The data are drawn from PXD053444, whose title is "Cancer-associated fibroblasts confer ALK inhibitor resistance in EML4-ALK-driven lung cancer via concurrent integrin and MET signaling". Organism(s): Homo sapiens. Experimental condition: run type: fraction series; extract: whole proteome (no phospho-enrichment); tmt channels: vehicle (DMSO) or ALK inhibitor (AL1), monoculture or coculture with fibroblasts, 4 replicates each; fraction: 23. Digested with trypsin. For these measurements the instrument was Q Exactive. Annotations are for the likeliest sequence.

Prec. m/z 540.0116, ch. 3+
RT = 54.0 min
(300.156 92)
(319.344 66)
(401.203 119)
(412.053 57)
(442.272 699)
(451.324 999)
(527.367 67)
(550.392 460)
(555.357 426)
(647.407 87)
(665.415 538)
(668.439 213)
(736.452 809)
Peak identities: 451.324 is y(1) | 736.452 is y(4) | 442.272 is b(1) | 665.415 is y(3) | 550.392 is y(2) | 555.357 is b(2) | 668.439 is b(3) | 401.203 is int. TLAD | 300.156 is int. LAD | 647.407 is y(3)-H2O | 527.367 is a(2)
Candidate sequences:
1. [TMTpro]-HLLTLADVK[TMTpro] (99%)
PTMs: a TMTpro tag on the N-terminus and a TMTpro tag on K9
Formula: C62[13C]14H130N14[15N]4O19
Calculated monoisotopic mass: 1617.0111 Da
Bonds covered: 7 of 8
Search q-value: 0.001
Source protein: E3 ubiquitin-protein ligase RNF213 (RNF213, Q63HN8)
Location: 1050-1058
Organism: Homo sapiens
Observed mass: 1617.013 Da